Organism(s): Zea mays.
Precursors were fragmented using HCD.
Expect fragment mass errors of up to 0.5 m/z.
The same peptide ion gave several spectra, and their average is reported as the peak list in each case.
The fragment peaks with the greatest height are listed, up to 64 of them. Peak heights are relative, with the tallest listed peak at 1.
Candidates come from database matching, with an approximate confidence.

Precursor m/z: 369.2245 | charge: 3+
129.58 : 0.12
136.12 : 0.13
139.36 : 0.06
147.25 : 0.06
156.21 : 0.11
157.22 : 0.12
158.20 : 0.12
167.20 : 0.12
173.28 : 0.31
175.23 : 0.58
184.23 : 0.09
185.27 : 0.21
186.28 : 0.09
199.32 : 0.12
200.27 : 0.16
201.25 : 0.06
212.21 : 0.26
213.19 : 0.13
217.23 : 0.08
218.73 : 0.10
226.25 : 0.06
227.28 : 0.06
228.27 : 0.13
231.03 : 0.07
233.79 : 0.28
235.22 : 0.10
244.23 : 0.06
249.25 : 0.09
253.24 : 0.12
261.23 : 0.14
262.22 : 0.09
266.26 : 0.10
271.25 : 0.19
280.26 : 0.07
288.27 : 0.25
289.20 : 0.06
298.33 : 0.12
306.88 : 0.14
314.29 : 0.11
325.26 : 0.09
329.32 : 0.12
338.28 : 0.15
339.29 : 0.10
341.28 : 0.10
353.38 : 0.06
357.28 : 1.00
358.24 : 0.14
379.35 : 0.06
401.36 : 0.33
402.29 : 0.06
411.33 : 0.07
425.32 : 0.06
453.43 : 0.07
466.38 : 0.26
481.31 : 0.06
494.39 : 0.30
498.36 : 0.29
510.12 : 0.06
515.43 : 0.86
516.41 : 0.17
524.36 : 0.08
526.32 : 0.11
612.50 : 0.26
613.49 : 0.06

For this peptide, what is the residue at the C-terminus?
Arginine [R].

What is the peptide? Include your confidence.
1. SLRHPNIIR (0.99)

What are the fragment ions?
m/z 357.28: b3
m/z 515.43: y4
m/z 175.23: y1
m/z 401.36: y3
m/z 173.28: a2
m/z 494.39: b4
m/z 466.38: b8++
m/z 612.50: y5
m/z 288.27: y2
m/z 271.25: y2-NH3
m/z 516.41: y4 M+1
m/z 358.24: b3 M+1
m/z 306.88: y5++
m/z 157.22: y1-H2O
m/z 329.32: a3
m/z 453.43: y7++
m/z 613.49: y5 M+1
m/z 353.38: b6++
m/z 510.12: y8++
m/z 402.29: y3 M+1

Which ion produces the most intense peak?
At m/z 357.28 the ion is b3, which denotes the first 3 residues (SLR), charge 1+.

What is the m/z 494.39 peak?
That's b4 at m/z 494.39, in other words the first 4 residues (SLRH), charge 1+.